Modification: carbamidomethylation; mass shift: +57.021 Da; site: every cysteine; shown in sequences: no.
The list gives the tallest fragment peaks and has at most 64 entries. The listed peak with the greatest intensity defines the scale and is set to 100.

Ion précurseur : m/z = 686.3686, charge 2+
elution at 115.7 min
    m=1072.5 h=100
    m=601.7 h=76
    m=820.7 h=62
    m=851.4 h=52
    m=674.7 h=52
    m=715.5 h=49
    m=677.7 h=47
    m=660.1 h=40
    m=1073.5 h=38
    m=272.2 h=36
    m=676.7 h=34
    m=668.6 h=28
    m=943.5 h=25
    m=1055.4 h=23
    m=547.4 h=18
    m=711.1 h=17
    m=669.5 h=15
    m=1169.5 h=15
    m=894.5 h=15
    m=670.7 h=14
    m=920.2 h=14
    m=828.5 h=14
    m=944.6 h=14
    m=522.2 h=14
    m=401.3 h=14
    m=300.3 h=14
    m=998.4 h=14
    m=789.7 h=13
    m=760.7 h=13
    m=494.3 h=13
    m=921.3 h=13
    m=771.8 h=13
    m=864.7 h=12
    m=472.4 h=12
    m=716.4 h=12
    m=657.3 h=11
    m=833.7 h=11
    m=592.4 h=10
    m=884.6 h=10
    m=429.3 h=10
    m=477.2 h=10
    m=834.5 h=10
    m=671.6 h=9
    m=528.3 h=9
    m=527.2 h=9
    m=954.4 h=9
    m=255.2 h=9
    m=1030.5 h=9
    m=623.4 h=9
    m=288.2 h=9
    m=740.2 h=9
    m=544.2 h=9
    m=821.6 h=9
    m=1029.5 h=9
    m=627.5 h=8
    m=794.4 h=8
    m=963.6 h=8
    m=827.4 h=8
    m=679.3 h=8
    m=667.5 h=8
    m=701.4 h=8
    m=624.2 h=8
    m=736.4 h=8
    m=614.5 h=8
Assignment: WIEDLNEAIIR
Conf.: 0.99
Not ruled out: none close
Modified residues: none
Chemical formula: C62H98N16O19
Error: +2.4 ppm
Bonds covered: 7 of 10
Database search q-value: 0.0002
Fragment assignments: 272.2 = a2 | 288.2 = y2 | 300.3 = b2 | 401.3 = y3 or a3 | 429.3 = b3 | 472.4 = y4 | 544.2 = b4 | 601.7 = y5 | 657.3 = b5 | 677.7 = p-H2O 2+ | 715.5 = y6 | 716.4 = y6 13C | 828.5 = y7 | 943.5 = y8 | 944.6 = y8 13C | 954.4 = b8-NH3 | 1072.5 = y9 | 1073.5 = y9 13C

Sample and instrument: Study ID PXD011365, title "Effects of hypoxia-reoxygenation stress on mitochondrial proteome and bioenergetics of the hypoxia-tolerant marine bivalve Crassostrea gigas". Species of origin: Magallana gigas. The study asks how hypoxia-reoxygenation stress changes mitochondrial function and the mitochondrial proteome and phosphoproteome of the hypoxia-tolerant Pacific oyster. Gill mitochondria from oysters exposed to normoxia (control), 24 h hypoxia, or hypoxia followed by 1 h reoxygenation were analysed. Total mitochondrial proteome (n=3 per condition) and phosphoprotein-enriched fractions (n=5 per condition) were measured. Sample conditions: material: gill mitochondria; extract: phosphoprotein-enriched mitochondrial proteins. The protease here was trypsin. The technique used to fragment the peptides was CID. MS2 resolution: low (0.5 m/z tolerance).